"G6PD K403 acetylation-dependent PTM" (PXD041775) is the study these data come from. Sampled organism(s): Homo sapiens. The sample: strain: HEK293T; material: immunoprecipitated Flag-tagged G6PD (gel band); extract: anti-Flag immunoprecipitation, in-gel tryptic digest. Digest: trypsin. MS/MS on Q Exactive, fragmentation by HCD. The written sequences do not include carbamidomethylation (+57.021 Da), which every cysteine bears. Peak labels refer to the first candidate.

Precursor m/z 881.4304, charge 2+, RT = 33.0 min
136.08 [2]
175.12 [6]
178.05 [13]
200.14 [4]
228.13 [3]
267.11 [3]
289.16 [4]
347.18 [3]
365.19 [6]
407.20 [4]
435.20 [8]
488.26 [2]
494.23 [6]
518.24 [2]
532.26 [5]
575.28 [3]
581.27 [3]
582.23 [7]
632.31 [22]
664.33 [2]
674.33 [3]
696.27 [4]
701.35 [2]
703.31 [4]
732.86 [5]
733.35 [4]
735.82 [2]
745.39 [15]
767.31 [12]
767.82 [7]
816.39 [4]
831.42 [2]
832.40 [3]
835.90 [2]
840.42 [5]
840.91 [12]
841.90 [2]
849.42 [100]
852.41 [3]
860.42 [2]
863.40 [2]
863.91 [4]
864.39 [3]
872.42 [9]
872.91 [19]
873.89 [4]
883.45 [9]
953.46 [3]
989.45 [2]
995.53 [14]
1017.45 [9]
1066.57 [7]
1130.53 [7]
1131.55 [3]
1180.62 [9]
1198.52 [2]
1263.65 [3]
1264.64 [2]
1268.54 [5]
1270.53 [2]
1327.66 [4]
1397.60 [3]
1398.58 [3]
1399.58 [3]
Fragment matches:
y1 175.12
y2 289.16
y4 488.26
y5 575.28
y6 632.31
y7 745.39
y9 995.53
y10 1066.57
y11 1180.62
y12 1327.66
y12^2+ 664.33
y13^2+ 732.86
b4 435.20
b5 582.23
b6 696.27
b7 767.31
b9 1017.45
b10 1130.53
y12-CH4SO 1263.65
b5-CH4SO 518.24
b7-CH4SO 703.31
b8-CH4SO 816.39
b9-CH4SO 953.46
a4 407.20
p-CH4SO^2+ 849.42
p-H2O^2+ 872.42
p-NH3^2+ 872.91
Proposed sequence: LN[Ammonia-loss]SHM[Oxidation]NALHLGSQANR
ID confidence: 0.60